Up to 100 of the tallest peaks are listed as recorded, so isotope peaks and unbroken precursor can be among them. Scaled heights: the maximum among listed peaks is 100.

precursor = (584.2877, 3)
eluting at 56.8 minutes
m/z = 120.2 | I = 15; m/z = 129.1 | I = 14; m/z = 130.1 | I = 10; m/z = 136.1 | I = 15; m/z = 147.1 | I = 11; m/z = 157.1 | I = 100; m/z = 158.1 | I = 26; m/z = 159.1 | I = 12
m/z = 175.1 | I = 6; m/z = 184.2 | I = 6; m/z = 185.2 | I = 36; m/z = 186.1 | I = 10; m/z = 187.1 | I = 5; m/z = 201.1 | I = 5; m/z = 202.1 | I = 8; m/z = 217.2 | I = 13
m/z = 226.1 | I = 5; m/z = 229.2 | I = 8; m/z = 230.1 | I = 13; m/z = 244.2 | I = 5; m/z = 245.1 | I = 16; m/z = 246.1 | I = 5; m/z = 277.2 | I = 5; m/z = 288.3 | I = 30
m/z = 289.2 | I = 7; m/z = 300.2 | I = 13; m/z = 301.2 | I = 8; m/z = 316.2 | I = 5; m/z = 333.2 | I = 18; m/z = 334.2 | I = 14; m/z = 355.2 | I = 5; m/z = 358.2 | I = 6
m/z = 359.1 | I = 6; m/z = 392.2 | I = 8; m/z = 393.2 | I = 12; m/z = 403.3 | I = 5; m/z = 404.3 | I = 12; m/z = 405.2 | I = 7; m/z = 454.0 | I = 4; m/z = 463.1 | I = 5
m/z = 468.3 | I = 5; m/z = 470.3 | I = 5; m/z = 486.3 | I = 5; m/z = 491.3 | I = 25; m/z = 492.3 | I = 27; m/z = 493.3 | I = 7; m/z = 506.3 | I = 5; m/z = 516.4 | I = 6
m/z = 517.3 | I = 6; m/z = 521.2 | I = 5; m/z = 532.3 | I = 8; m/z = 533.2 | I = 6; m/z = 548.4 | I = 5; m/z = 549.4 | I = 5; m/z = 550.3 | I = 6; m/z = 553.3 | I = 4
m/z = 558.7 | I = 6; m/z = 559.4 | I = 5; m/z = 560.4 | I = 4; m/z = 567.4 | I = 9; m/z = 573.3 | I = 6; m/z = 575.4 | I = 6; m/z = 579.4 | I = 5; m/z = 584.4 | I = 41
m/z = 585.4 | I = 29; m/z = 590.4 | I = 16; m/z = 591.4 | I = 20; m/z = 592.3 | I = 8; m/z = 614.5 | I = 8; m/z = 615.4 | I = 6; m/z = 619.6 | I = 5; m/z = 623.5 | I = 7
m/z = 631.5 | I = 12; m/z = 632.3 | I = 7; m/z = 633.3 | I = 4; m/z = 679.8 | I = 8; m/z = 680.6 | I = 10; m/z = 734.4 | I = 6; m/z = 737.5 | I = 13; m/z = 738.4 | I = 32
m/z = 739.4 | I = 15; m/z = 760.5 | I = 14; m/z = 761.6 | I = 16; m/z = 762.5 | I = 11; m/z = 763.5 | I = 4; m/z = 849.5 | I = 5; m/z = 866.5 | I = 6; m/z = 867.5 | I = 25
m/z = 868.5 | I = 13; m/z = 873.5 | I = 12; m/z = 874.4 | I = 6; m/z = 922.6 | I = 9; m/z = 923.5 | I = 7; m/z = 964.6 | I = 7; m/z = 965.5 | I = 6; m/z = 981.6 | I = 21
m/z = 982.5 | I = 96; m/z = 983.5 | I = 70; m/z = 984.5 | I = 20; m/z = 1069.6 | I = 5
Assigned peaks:
136.1,imm Y
157.1,y1-H2O
175.1,y1
230.1,b2
288.3,y2
393.2,b3
403.3,y3
506.3,b4
516.4,y4
623.5,y10++
631.5,y5
679.8,y11++
760.5,y6
761.6,y12++
873.5,y7
874.4,y7 13C
Peptide call: NDYLEDKIEDLDLR
Est. probability: 0.99
Not ruled out: none close
Elemental formula: C75H119N19O29; Calculated monoisotopic mass: 1749.8421 Da; Precursor mass error: -0.5 ppm; Matched intensity: 21%; Cleavages seen: 10 of 13; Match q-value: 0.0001; Source protein: Tropomyosin (A0A913X382)

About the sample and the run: The origin of the sample is Exaiptasia diaphana. The sample: material: host tissue fraction (symbionts removed). Protease for the digest: trypsin. The measurements used Orbitrap Fusion Lumos as the mass spectrometer and HCD for fragmentation. Fragment tolerance: 0.5 m/z.